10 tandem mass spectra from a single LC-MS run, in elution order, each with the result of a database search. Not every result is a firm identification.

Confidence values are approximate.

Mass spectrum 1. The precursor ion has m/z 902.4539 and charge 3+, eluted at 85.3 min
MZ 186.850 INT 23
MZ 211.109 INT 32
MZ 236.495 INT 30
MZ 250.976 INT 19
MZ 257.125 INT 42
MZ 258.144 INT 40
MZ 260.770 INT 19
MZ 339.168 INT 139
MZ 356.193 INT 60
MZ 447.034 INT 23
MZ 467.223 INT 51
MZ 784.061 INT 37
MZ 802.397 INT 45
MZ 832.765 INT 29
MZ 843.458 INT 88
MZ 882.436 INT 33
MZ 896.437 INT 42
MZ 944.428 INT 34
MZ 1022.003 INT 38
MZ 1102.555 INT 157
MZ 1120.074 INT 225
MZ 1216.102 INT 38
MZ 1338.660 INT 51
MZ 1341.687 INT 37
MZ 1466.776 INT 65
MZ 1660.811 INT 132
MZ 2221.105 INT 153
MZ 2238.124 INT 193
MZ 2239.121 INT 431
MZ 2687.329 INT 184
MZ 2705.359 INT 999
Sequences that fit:
  [Gln->pyro-Glu]-QVQQPVLDRYQQHGMAPLTQEQK (prob. 90%)
Modified residues: cyclisation to pyroglutamate on the N-terminus
Residues the ladder does not order: Q1-V2, P5-V6, L7-Q11, Q12-H13, P17-E21, Q22-K23
Ions assigned: 211.109 -> b2; 257.125 -> internal QQ; 258.144 -> y2-NH3; 339.168 -> b3; 356.193 -> internal VQQ; 467.223 -> b4; 802.397 -> b13^2; 843.458 -> y7; 896.437 -> b15^2; 1022.003 -> y17^2; 1102.555 -> y10; 1120.074 -> y19^2; 1216.102 -> b21^2; 1338.660 -> b11; 1660.811 -> b14; 2221.105 -> y19-H2O; 2239.121 -> y19; 2705.359 -> parent

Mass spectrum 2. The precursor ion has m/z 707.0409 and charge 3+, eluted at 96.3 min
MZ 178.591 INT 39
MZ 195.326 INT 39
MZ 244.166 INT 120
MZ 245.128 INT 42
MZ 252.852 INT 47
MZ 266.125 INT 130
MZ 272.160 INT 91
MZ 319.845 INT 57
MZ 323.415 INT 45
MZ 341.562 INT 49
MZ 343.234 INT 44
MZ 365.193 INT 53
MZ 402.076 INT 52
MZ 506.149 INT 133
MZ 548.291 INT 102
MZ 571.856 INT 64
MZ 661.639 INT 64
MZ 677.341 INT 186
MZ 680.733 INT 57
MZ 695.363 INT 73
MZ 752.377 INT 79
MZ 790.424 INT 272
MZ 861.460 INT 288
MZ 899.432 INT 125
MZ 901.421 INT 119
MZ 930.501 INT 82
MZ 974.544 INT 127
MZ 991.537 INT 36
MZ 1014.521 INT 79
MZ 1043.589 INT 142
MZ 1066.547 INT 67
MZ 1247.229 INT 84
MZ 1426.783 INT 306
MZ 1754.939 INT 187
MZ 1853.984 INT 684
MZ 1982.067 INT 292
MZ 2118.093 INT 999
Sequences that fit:
  HQVVNDLPLGRNIDEMLR (prob. 90%)
Modified residues: none
Residues the ladder does not order: V4-D6, L7-D14, E15-R18
Ions assigned: 266.125 -> b2; 365.193 -> b3; 548.291 -> y4; 991.537 -> y17^2; 1426.783 -> y12; 1754.939 -> y15; 1853.984 -> y16; 1982.067 -> y17

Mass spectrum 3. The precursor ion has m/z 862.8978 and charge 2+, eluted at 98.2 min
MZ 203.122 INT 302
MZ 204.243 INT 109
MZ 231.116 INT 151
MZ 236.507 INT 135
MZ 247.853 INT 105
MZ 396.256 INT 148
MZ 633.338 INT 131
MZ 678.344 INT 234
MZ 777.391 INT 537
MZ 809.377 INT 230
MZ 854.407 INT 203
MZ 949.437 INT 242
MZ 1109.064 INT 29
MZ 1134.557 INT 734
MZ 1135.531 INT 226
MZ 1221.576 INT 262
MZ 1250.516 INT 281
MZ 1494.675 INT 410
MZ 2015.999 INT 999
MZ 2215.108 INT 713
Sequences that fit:
  VMTGDSPLDMGPTEFK (prob. 90%)
Modified residues: none
Residues the ladder does not order: V1-M2, T3-D5, P7-D9, G11-K16
Ions assigned: 203.122 -> a2; 231.116 -> b2; 678.344 -> y6; 809.377 -> y7; 1134.557 -> y10; 1221.576 -> y11; 1494.675 -> y14

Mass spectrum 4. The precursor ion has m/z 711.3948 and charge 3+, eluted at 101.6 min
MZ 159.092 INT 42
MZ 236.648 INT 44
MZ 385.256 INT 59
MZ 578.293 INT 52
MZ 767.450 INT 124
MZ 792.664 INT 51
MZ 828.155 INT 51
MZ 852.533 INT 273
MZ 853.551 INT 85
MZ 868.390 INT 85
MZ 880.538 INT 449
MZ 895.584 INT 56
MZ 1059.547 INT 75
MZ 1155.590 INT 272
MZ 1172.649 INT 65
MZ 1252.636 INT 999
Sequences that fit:
  AGGRVVAVGLPPEAMNLDIPR (prob. 60%)
Ions assigned: 385.256 -> y3; 578.293 -> y10^2; 767.450 -> b9; 880.538 -> b10; 1155.590 -> y10; 1252.636 -> y11

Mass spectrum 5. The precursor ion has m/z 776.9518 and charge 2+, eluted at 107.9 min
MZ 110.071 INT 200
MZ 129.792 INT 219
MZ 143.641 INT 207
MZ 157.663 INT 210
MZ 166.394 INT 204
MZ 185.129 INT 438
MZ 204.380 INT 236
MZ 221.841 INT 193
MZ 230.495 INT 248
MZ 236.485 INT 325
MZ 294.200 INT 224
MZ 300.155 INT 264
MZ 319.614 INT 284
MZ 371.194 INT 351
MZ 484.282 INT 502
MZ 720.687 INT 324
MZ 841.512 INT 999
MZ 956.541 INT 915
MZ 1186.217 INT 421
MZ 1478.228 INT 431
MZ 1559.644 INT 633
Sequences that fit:
  ALADLIDPATGAVVVK (prob. 90%)
Modified residues: none
Residues the ladder does not order: A1-L2, A3-D4, P8-K16
Ions assigned: 185.129 -> b2; 300.155 -> internal LAD; 371.194 -> b4; 484.282 -> b5; 841.512 -> y9; 956.541 -> y10

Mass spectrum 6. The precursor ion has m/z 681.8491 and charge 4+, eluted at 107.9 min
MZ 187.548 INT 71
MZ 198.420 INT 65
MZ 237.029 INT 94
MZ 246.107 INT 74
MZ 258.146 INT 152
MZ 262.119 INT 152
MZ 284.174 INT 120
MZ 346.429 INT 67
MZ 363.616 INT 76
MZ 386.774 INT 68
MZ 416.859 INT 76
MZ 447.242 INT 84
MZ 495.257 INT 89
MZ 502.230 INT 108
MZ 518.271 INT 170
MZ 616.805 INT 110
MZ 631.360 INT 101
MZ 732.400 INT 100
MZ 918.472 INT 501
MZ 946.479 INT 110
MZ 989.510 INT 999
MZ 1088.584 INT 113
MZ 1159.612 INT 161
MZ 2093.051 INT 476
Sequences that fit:
  SGIFNLGTGRAESFQAVADATLAYHK (prob. 90%)
Modified residues: none
Residues the ladder does not order: S1-I3, F4-L6, G7-Q15, D19-A20, H25-K26
Ions assigned: 258.146 -> b3; 262.119 -> internal FN; 284.174 -> y2; 447.242 -> y3; 495.257 -> y9^2; 502.230 -> b5-NH3; 518.271 -> y4; 631.360 -> y5; 732.400 -> y6; 918.472 -> y8; 989.510 -> y9; 1088.584 -> y10; 1159.612 -> y11; 2093.051 -> y20

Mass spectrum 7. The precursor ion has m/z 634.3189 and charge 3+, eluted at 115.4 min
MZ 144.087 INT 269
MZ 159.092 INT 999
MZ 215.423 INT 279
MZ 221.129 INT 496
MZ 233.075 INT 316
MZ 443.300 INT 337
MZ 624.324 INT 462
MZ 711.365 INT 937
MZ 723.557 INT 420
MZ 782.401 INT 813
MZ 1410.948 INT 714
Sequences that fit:
  TFLDQTGGLWASGSLYGK (prob. 60%)
Ions assigned: 159.092 -> imm. W; 221.129 -> a2; 624.324 -> y6; 711.365 -> y7; 782.401 -> y8

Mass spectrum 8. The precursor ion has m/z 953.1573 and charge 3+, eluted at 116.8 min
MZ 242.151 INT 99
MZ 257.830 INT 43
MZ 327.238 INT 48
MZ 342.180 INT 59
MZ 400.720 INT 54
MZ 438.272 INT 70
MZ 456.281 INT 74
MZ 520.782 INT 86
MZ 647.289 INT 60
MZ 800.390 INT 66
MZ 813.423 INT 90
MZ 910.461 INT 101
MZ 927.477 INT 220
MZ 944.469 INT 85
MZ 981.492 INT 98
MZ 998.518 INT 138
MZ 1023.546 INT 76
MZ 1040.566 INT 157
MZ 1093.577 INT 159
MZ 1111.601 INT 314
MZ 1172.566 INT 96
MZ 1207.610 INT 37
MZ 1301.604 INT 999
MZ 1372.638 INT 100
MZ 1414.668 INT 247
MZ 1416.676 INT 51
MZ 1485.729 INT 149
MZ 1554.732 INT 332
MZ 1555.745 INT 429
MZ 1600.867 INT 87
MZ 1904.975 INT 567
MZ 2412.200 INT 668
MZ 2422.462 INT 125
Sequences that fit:
  IGAITLDENLAPGEYRPLTEEEIASVG (prob. 90%)
Modified residues: none
Residues the ladder does not order: I1-A3, I4-T5, L6-N9, P12-E22, I23-G27
Ions assigned: 242.151 -> b3; 438.272 -> b5-H2O; 456.281 -> b5; 910.461 -> b9-NH3; 927.477 -> b9; 1023.546 -> b10-NH3; 1040.566 -> b10; 1093.577 -> b11-H2O; 1111.601 -> b11; 2412.200 -> b22

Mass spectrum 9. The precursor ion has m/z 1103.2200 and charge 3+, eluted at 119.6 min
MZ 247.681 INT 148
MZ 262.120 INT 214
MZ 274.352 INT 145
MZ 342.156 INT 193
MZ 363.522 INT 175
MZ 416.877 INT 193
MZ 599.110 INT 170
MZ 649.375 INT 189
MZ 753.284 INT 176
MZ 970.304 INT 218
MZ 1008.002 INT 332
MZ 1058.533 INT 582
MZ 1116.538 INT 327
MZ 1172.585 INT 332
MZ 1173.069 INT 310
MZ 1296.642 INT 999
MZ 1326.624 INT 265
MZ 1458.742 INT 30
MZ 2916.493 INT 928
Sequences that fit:
  FNMPIITFIDTPGAYPGVGAEERGQSEAIAR (prob. 60%)
Ions assigned: 262.120 -> b2; 1008.002 -> y20^2; 1058.533 -> y21^2; 1172.585 -> y23^2; 1296.642 -> y25^2

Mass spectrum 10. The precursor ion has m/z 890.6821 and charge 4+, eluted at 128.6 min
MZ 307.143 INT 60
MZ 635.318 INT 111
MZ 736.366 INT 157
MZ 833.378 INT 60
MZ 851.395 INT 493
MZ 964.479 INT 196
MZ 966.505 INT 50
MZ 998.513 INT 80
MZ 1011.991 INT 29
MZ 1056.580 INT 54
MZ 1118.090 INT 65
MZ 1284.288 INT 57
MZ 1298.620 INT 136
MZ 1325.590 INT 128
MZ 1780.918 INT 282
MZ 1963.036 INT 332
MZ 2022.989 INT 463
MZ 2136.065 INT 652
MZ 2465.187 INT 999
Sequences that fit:
  ANVSQVMHIIGDVAGRDC[Carbamidomethyl]VLVDDMIDTGGTLC[Carbamidomethyl]K (prob. 90%)
Modified residues: carbamidomethylation on C18 and carbamidomethylation on C32
Residues the ladder does not order: A1-V19, V21-D23, G28-L31, C32-K33
Ions assigned: 307.143 -> y2; 635.318 -> y6; 736.366 -> y7; 833.378 -> y8-H2O; 851.395 -> y8; 964.479 -> y9; 1011.991 -> b19^2; 1298.620 -> b24^2; 2022.989 -> b19; 2136.065 -> b20; 2465.187 -> b23

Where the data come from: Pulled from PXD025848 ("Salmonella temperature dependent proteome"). In terms of species, the sample is from Salmonella enterica subsp. enterica serovar Typhimurium str. 14028S. Late-log cells lysed in 9.3 M urea; DTT reduction, iodoacetamide alkylation, LysC/trypsin digestion; nano-LC on PepMap C18 (50 cm, 180 min gradient) with Q Exactive Plus, data-dependent MS/MS, label-free quantification. Sample conditions: strain: 14028s (NCTC 12023); genotype: wild type; material: whole cell lysate; treatment: growth temperature 20 °C; medium: LB medium. Digestion was done with trypsin.